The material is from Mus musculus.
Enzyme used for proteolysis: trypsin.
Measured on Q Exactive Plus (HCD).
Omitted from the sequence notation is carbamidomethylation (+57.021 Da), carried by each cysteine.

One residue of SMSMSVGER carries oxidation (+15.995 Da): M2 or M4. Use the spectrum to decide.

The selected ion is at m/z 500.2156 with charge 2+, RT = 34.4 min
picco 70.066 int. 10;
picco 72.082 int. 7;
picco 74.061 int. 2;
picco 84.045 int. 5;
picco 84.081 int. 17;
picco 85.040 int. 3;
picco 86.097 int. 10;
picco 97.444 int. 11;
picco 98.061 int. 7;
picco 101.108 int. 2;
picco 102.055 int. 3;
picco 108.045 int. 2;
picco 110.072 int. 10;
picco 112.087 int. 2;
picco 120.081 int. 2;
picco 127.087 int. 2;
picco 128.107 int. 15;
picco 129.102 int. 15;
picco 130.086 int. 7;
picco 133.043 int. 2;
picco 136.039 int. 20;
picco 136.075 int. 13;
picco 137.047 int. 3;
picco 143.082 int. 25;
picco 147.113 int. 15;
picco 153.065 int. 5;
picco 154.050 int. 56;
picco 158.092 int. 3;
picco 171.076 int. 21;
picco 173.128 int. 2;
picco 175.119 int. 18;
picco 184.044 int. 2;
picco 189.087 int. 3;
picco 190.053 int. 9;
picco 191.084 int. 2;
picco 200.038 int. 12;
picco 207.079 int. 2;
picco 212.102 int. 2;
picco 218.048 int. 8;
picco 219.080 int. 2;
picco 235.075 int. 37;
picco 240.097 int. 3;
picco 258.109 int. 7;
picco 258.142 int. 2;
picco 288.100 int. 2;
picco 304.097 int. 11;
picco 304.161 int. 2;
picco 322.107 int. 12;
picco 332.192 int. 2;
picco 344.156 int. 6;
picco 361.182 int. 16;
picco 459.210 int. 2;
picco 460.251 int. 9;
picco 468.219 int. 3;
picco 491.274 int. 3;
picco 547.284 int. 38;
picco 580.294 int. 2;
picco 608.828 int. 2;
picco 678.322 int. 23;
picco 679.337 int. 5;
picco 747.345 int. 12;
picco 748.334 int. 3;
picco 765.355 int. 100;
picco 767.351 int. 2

Modification site M2, peptide SM(+15.99)SMSVGER. Ion(s) b2 at 235.075, y6 at 678.322 and y7 at 765.355: match for M2, no match for M4.

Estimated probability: 99%
Ion assignments: 72.082 (immonium V), 84.045 (immonium E-H2O), 102.055 (immonium E), 112.087 (immonium R-NH3), 158.092 (y1-NH3), 171.076 (b2-CH4SO), 175.119 (y1), 191.084 (internal SM-CO), 207.079 (a2), 219.080 (internal SM), 235.075 (b2), 258.109 (b3-CH4SO), 304.097 (b3-H2O), 304.161 (y2), 322.107 (b3), 344.156 (y3-NH3), 361.182 (y3), 460.251 (y4), 468.219 (precursor-CH4SO++), 547.284 (y5), 678.322 (y6), 747.345 (y7-H2O), 748.334 (y7-NH3), 765.355 (y7)